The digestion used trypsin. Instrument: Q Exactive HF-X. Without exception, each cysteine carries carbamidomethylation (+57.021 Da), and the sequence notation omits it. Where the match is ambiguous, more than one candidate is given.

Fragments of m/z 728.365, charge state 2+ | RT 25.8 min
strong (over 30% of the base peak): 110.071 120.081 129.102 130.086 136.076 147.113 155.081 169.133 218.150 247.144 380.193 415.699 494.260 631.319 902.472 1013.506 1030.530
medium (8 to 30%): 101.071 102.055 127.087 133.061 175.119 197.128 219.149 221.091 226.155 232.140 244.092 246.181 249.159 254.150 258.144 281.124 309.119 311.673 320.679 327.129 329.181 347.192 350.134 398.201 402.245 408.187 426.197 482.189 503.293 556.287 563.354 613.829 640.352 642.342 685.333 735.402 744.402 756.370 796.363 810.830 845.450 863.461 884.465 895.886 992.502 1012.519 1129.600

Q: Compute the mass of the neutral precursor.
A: A neutral mass of 1454.715 Da follows from (m/z − 1.00728) × 2.

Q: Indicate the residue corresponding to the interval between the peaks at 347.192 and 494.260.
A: The two peaks differ by 147.068; this matches phenylalanine (F), residue mass 147.068.

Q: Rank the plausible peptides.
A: GDGPVQGTIHFEAK
Match confidence: confident

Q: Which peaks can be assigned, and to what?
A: imm. Q 101.071, imm. E 102.055, imm. H 110.071, imm. F 120.081, int GP-CO 127.087, y1-H2O 129.102, y1-NH3 130.086, y1 147.113, int GP 155.081, int PV-CO 169.133, int PV 197.128, y2 218.150, int GPV 254.150, b4-H2O 309.119, b4 327.129, y3-H2O 329.181, y3 347.192, a5 398.201, b5-H2O 408.187, b5 426.197, y4 494.260, y11++ 613.829, y5 631.319, y12++ 642.342, y6 744.402, y7 845.450, y8-H2O 884.465, y8 902.472, y9-H2O 1012.519, y9-NH3 1013.506, y9 1030.530, y10 1129.600

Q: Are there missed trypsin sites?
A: Count: 0.